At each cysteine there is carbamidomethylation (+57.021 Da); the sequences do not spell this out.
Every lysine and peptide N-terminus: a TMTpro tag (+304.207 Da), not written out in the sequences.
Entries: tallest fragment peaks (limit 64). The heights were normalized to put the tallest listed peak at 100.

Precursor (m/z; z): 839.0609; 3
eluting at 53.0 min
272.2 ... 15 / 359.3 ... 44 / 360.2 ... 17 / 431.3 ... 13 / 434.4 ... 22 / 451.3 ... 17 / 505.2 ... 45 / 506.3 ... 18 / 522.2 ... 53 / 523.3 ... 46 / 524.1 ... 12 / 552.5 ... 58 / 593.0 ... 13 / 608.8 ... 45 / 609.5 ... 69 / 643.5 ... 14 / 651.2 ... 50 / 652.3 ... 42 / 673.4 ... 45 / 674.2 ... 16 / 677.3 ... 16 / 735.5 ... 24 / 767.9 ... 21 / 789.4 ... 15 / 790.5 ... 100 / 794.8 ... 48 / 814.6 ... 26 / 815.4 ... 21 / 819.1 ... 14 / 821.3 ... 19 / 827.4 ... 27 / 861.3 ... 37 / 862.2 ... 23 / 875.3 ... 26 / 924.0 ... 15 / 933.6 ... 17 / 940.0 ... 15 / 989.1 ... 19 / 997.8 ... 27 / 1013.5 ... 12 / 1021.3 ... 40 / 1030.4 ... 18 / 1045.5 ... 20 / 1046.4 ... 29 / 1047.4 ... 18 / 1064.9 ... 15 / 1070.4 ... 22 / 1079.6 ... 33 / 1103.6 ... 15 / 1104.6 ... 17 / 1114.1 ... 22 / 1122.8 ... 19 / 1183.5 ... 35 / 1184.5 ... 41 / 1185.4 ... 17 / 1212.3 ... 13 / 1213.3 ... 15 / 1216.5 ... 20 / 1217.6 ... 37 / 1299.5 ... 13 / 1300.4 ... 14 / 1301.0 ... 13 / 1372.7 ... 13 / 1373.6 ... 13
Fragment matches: y2 at 272.2, y3 at 359.3, y7(2+) at 431.3, b2 at 505.2, b2 13C at 506.3, y4 at 522.2, b11(2+) at 608.8, y5 at 651.2, b4 at 673.4, b4 13C at 674.2, b14-98(2+) or y13(2+) at 735.5, y15(2+) at 821.3, b16-98(2+) at 827.4, y7 at 861.3, y7 13C at 862.2, b17-18(2+) at 924.0, b19-98(2+) at 1030.4, y9 at 1045.5, b9 at 1046.4, b9 13C at 1047.4, b10 at 1103.6, b11 at 1216.5, y11 at 1299.5, b13-98 at 1372.7, b13-98 13C at 1373.6
Candidate peptides: {"EAPAGGSGDGLSS(ph)PSPLEYSPR": "75%", "EAPAGGSGDGLSSPS(ph)PLEYSPR": "15%"}
Same sequence; the site is what is uncertain.
Neutral mass: 2514.161 Da

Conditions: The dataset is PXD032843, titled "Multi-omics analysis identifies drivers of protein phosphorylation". The sample material stems from Mus musculus. Experimental condition: strain: Collaborative Cross strains (mixed in multiplex); material: kidney; treatment: fasted 6 hours; extract: Fe-NTA phosphopeptide enrichment; multiplexed samples: male and female mice of 58 Collaborative Cross strains plus pooled reference. The enzyme used for digestion was trypsin. Precursor fragmentation: CID. Fragments were measured at unit resolution, so match them within 0.5 m/z.